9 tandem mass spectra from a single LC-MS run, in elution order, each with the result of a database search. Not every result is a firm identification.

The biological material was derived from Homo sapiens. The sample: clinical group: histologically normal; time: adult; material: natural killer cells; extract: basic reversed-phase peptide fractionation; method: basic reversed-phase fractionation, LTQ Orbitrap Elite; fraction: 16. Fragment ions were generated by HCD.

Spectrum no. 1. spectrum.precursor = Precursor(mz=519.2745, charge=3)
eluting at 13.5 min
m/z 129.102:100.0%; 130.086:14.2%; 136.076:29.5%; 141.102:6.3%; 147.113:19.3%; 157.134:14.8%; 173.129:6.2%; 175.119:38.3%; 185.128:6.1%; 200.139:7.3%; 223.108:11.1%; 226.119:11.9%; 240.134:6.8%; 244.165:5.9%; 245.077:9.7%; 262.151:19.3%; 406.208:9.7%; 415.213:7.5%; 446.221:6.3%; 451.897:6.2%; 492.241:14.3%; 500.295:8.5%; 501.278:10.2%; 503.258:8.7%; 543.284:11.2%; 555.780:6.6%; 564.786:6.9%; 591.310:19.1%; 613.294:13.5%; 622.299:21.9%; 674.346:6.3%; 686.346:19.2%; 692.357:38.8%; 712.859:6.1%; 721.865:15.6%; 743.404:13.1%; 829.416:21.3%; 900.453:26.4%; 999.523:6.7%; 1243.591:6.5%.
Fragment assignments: y1 at 175.119 | y2 at 262.151 | y4 at 492.241 | y5 at 591.310 | y6 at 692.357 | y7 at 829.416 | y7++ at 415.213 | y8 at 900.453 | y9 at 999.523 | y10++ at 564.786 | y11 at 1243.591 | y11++ at 622.299 | y12++ at 686.346 | y13++ at 721.865 | b2 at 185.128 | y6-H2O at 674.346 | y7-H2O++ at 406.208 | y10-H2O++ at 555.780 | y11-H2O++ at 613.294 | y13-H2O++ at 712.859 | a2 at 157.134 | int AK at 200.139 | int DE at 245.077
Call: IAKDEVAHTVTESR
ID confidence: 0.99
Modifications: none; Monoisotopic mass: 1554.8002 Da; Share of listed intensity explained: 55%; Source protein: RAC-beta serine/threonine-protein kinase (AKT2, P31751); Neutral mass: 1554.802 Da; Order not fixed by the main ion series: T11-E12

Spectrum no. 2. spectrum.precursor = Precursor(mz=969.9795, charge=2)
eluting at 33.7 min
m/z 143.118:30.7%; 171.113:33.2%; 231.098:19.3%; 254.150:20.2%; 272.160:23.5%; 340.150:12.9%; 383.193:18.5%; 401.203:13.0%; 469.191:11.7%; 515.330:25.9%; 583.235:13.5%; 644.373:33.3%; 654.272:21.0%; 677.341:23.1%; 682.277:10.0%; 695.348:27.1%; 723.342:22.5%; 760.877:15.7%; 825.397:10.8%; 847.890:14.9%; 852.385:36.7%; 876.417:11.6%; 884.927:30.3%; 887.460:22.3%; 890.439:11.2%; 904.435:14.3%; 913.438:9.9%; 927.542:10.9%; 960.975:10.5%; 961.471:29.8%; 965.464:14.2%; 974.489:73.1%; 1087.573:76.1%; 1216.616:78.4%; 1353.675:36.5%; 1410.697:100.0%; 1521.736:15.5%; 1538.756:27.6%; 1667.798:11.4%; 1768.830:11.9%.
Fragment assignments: y4 at 515.330 | y5 at 644.373 | y7 at 887.460 | y8 at 974.489 | y9 at 1087.573 | y10 at 1216.616 | y11 at 1353.675 | y11++ at 677.341 | y12 at 1410.697 | y13 at 1538.756 | y14 at 1667.798 | y15++ at 884.927 | b2 at 171.113 | b3 at 272.160 | b4 at 401.203 | b7 at 723.342 | b8 at 852.385 | b9 at 965.464 | b15++ at 847.890 | b16++ at 904.435 | y13-NH3 at 1521.736 | y13-H2O++ at 760.877 | y14-H2O++ at 825.397 | y15-NH3++ at 876.417 | b3-H2O at 254.150 | b4-H2O at 383.193 | a2 at 143.118 | a7 at 695.348 | p-H2O++ at 960.975 | p-NH3++ at 961.471 | int TE at 231.098
Call: AVTEQGHELSNEERNLL
ID confidence: 0.99
Modifications: none; Monoisotopic mass: 1937.9443 Da; Share of listed intensity explained: 89%; Source protein: 14-3-3 protein beta/alpha (YWHAB, P31946); Neutral mass: 1937.944 Da; Order not fixed by the main ion series: A1-V2, N11-E12, R14-N15

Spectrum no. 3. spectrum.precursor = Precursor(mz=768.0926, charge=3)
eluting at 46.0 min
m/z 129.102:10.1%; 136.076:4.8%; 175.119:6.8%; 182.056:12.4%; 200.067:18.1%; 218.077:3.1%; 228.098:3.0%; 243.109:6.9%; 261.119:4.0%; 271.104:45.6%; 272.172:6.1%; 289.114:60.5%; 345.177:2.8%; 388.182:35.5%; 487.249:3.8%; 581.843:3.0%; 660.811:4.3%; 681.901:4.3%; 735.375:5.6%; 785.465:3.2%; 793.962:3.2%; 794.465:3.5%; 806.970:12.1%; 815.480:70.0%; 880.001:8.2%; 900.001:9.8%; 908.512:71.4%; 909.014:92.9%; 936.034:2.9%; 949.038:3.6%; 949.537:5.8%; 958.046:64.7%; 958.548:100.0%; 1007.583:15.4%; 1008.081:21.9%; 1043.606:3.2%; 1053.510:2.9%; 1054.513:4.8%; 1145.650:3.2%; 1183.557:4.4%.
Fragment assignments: y1 at 175.119 | y2 at 272.172 | y10++ at 581.843 | y12++ at 681.901 | y15++ at 815.480 | y16++ at 880.001 | y17++ at 908.512 | y18++ at 958.046 | y19++ at 1007.583 | b2 at 218.077 | b3 at 289.114 | b4 at 388.182 | b5 at 487.249 | y7-NH3 at 794.465 | y10-NH3 at 1145.650 | y15-NH3++ at 806.970 | y17-NH3++ at 900.001 | y18-H2O++ at 949.038 | y18-NH3++ at 949.537 | b2-H2O at 200.067 | b3-H2O at 271.104 | a3 at 261.119 | y17++ M+1 at 909.014 | y18++ M+1 at 958.548 | y19++ M+1 at 1008.081
Call: [+43.0058]-SSAVVGEPGITVTHLAVNRVPR
ID confidence: 0.90
Modifications: carbamylation on the N-terminus; Monoisotopic mass: 2301.2553 Da; Share of listed intensity explained: 90%; Source protein: Transketolase (TKT, P29401); Neutral mass: 2301.256 Da; Order not fixed by the main ion series: S1-S2, P8-I10, T11-V12, T13-V20

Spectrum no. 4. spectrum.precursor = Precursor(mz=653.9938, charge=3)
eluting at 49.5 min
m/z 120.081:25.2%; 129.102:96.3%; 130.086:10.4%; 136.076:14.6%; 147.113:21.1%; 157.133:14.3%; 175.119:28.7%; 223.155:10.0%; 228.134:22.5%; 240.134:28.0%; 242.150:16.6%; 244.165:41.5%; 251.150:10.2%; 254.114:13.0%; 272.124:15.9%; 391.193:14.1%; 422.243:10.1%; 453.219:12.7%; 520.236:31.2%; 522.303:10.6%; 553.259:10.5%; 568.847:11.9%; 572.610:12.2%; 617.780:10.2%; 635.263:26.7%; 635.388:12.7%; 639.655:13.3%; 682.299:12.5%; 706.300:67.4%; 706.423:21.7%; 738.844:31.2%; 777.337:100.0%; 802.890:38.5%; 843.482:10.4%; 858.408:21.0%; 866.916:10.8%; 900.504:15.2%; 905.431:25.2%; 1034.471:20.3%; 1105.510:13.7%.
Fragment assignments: y1 at 175.119 | y3 at 391.193 | y4 at 520.236 | y5 at 635.263 | y6 at 706.300 | y7 at 777.337 | y8 at 905.431 | y8++ at 453.219 | y9 at 1034.471 | y10 at 1105.510 | y10++ at 553.259 | y11++ at 617.780 | y12++ at 682.299 | y13++ at 738.844 | y14++ at 802.890 | y15++ at 866.916 | b2 at 228.134 | y15-NH3++ at 858.408 | int LQ at 242.150
Call: [+43.0058]-ALQKLEEAEKAADESER
ID confidence: 0.99
Modifications: carbamylation on the N-terminus; Monoisotopic mass: 1958.9545 Da; Share of listed intensity explained: 55%; Neutral mass: 1958.960 Da; Order not fixed by the main ion series: A1-L2, S15-E16

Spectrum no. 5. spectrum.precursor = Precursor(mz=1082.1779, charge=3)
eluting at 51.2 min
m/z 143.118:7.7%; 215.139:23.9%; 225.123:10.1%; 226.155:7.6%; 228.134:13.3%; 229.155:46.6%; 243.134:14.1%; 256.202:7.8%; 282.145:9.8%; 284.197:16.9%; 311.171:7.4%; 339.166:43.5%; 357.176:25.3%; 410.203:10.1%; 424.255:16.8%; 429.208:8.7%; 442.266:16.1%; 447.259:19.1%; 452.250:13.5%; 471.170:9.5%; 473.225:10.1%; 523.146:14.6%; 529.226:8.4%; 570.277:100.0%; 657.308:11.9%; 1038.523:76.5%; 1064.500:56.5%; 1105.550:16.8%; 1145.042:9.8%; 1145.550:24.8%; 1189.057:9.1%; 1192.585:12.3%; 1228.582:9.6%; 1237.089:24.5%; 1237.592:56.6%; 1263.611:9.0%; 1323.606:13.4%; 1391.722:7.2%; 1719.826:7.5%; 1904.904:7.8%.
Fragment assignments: y4 at 473.225 | y5 at 570.277 | y6 at 657.308 | y10 at 1105.550 | y11 at 1192.585 | y12 at 1263.611 | y13 at 1391.722 | y21++ at 1145.550 | y22++ at 1189.057 | y23++ at 1237.592 | y25++ at 1323.606 | b2 at 243.134 | b4 at 357.176 | y23-H2O++ at 1228.582 | b2-H2O at 225.123 | b3-H2O at 282.145 | b4-H2O at 339.166 | b5-H2O at 452.250 | a2 at 215.139 | int LGG at 228.134 | int IQ[+0.9840]KA at 442.266 | int PEED at 471.170
Call: ELGGLEGDPSPEEDEGIQ[+0.9840]KASPLTHSPPDEL
ID confidence: 0.75
Other possibilities: ELGGLEGDPSPEEDEGIQKASPLTHSPPDEL as its M+1 isotope [0.10]
Either deamidation, or the instrument picked a heavier isotope.
Source protein: Protein canopy homolog 3 (CNPY3, Q9BT09); Neutral mass: 3243.512 Da

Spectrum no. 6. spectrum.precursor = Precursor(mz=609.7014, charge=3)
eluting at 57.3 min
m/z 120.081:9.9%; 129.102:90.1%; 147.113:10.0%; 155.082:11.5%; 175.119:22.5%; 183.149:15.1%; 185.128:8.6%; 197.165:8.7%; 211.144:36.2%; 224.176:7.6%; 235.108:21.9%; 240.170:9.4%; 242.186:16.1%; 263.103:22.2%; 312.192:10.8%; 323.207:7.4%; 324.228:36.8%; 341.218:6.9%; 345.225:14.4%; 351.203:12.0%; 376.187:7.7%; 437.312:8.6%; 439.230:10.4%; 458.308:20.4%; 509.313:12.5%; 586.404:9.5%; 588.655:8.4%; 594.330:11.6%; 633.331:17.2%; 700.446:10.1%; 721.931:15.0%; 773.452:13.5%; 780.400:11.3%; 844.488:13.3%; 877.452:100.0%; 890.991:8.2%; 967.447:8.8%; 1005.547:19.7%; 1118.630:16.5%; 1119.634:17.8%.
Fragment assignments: y1 at 175.119 | y6 at 633.331 | y7 at 780.400 | y8 at 877.452 | y8++ at 439.230 | y9 at 1005.547 | y10 at 1118.630 | int LTP at 312.192 | int PLI at 324.228 | int PLIL at 437.312 | imm. F at 120.081 | y10 M+1 at 1119.634
Call: [+43.0058]-KLTPLILKPFGNSISR
ID confidence: 0.90
Modifications: carbamylation on the N-terminus; Monoisotopic mass: 1826.0778 Da; Share of listed intensity explained: 39%; Source protein: Delta(14)-sterol reductase LBR (LBR, Q14739); Neutral mass: 1826.082 Da; Order not fixed by the main ion series: K1-I6, G11-S15

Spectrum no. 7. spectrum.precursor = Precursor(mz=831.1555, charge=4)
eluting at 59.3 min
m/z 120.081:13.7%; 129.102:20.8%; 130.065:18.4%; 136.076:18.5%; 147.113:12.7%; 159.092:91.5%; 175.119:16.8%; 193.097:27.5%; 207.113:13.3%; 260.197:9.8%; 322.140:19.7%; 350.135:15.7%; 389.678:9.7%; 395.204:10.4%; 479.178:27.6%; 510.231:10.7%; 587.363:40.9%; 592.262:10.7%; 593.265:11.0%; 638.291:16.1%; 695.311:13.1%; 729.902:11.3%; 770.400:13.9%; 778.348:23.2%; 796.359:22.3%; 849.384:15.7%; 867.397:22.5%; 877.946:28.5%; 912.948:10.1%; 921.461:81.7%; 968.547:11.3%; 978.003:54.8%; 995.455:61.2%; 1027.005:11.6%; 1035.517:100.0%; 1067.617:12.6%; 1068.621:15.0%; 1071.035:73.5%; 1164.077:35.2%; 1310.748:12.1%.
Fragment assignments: y1 at 175.119 | y5 at 587.363 | y12++ at 770.400 | y14++ at 877.946 | y15++ at 921.461 | y16++ at 978.003 | y17++ at 1035.517 | y18++ at 1071.035 | y19++ at 1164.077 | b3 at 395.204 | b4 at 510.231 | b5 at 638.291 | b6 at 695.311 | b7 at 796.359 | b8 at 867.397 | b9 at 995.455 | y15-NH3++ at 912.948 | y17-NH3++ at 1027.005 | b7-H2O at 778.348 | b7-H2O++ at 389.678 | b8-H2O at 849.384 | imm. F at 120.081 | imm. Y at 136.076 | imm. W at 159.092
Call: [+43.0058]-TLHDQGTAQWADLSSQFYLREEDIGKNR
ID confidence: 0.99
Modifications: carbamylation on the N-terminus; Monoisotopic mass: 3320.5810 Da; Share of listed intensity explained: 76%; Source protein: Ubiquitin-like modifier-activating enzyme 1 (UBA1, P22314); Neutral mass: 3320.593 Da; Order not fixed by the main ion series: T1-H3, S15-Q16, F17-D23, I24-N27

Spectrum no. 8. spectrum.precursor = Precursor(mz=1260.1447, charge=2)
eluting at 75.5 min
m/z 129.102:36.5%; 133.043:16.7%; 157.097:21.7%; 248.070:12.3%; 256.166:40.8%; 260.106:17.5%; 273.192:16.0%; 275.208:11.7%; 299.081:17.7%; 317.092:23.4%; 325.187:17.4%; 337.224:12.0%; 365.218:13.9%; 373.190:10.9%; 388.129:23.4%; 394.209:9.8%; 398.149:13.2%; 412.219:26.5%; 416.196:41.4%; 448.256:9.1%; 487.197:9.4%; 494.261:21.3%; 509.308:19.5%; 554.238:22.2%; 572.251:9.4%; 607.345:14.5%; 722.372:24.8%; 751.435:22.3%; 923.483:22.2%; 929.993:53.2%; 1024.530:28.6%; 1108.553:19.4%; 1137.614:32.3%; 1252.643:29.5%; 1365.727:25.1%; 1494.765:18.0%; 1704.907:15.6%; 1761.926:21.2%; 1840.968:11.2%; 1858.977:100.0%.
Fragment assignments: y2 at 275.208 | y4 at 509.308 | y6 at 751.435 | y8 at 923.483 | y9 at 1024.530 | y10 at 1137.614 | y11 at 1252.643 | y12 at 1365.727 | y13 at 1494.765 | y15 at 1704.907 | y16 at 1761.926 | y17 at 1858.977 | y17++ at 929.993 | b1 at 157.097 | b2 at 256.166 | b3 at 416.196 | y17-H2O at 1840.968 | b5-H2O at 572.251 | a1 at 129.102 | int C[+57.0215]S at 248.070 | int VC[+57.0215] at 260.106 | int PGPL at 365.218 | int PGPLE at 494.261 | int PGPLEL at 607.345 | imm. C(cam) at 133.043
Call: [+43.0058]-LVC[+57.0215]SSAPGPLELDLTGDLESFKK
ID confidence: 0.99
Modifications: carbamylation on the N-terminus and carbamidomethylation on C3; Monoisotopic mass: 2518.2625 Da; Share of listed intensity explained: 72%; Source protein: Rho GDP-dissociation inhibitor 1 (ARHGDIA, P52565); Neutral mass: 2518.275 Da; Order not fixed by the main ion series: S4-A6, P9-L10, G16-D17, L18-E19, S20-F21

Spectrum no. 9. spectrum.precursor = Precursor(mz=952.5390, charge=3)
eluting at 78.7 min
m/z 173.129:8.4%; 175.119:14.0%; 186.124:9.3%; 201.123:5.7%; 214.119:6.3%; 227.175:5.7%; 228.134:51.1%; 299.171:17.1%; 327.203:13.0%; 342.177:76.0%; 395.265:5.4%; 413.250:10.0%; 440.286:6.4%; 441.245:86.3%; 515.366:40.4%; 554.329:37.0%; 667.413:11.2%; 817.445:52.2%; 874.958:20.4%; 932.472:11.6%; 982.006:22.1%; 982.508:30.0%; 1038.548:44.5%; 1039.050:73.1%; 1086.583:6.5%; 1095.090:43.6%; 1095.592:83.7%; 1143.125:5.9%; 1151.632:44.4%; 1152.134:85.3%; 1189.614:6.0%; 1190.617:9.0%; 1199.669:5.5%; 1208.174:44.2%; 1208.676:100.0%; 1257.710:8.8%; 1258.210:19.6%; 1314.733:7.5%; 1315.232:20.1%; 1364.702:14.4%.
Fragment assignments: y1 at 175.119 | y4 at 515.366 | y12 at 1364.702 | y14++ at 817.445 | y15++ at 874.958 | y16++ at 932.472 | y17++ at 982.006 | y18++ at 1038.548 | y19++ at 1095.090 | y20++ at 1151.632 | y21++ at 1208.174 | y22++ at 1257.710 | y23++ at 1314.733 | b2 at 228.134 | b3 at 342.177 | b4 at 441.245 | b5 at 554.329 | b6 at 667.413 | y19-NH3++ at 1086.583 | y20-NH3++ at 1143.125 | y21-NH3++ at 1199.669 | a4 at 413.250 | int SL-CO at 173.129 | int NV-CO at 186.124 | int SL at 201.123 | int NV at 214.119 | int LL at 227.175 | int LNV at 327.203 | int LNVL at 440.286 | y17++ M+1 at 982.508 | y18++ M+1 at 1039.050 | y19++ M+1 at 1095.592 | y20++ M+1 at 1152.134 | y21++ M+1 at 1208.676 | y22++ M+1 at 1258.210 | y23++ M+1 at 1315.232
Call: [+43.0058]-ALNVLLIIVDDLRPSLGC[+57.0215]YGDKLVR
ID confidence: 0.99
Modifications: carbamylation on the N-terminus and carbamidomethylation on C18; Monoisotopic mass: 2854.5739 Da; Share of listed intensity explained: 97%; Source protein: Iduronate 2-sulfatase (IDS, P22304); Neutral mass: 2854.595 Da; Order not fixed by the main ion series: A1-L2, L12-R13, P14-D21, K22-V24